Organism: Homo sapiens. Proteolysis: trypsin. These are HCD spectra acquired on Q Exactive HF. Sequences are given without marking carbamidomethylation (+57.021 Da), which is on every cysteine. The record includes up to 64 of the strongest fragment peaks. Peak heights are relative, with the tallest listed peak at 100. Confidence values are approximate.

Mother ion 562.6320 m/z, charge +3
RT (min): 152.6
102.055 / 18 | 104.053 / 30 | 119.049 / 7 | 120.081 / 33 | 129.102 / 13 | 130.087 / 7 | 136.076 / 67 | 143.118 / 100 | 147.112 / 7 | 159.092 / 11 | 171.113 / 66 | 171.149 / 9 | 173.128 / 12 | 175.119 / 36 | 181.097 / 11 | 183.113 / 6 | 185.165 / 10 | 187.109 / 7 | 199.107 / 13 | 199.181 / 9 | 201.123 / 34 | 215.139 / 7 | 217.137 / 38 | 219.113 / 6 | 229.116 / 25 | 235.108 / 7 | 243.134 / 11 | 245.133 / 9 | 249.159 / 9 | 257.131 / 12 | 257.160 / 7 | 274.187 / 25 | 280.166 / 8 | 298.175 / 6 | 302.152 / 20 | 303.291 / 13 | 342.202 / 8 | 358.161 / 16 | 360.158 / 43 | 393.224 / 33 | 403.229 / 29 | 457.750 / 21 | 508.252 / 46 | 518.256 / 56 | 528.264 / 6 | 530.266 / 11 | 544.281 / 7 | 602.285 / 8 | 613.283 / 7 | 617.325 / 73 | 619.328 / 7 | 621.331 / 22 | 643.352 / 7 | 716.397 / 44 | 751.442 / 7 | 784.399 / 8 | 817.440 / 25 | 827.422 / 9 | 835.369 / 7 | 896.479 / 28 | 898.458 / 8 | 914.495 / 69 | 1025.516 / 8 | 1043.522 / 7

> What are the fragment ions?
ion	m/z
E immonium	102.055
M immonium	104.053
a2	143.118
b2	171.113
internal-TV-CO	173.128
y1	175.119
internal-PT-H2O	181.097
internal-TV-H2O	183.113
internal-PT	199.107
internal-TV	201.123
internal-LE-CO	215.139
internal-MI-CO	217.137
internal-ID	229.116
internal-LE	243.134
internal-MI	245.133
y2-NH3	257.160
y2	274.187
internal-PTV-H2O	280.166
internal-PTV	298.175
b3	302.152
internal-IDL	342.202
internal-DLE	358.161
internal-MID	360.158
y3	403.229
y8^2+	457.750
y4	518.256
b5	530.266
y5	617.325
b6	643.352
y6	716.397
y7	817.440
y8-H2O	896.479
y8	914.495
y9-H2O	1025.516

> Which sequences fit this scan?
AVMIDLEPTVVDEVR (0.99)

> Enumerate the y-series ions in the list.
y1, y2, y3, y4, y5, y6, y7 and y8.

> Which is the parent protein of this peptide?
Tubulin alpha-8 chain (TUBA8, Q9NY65), residues 65 to 79.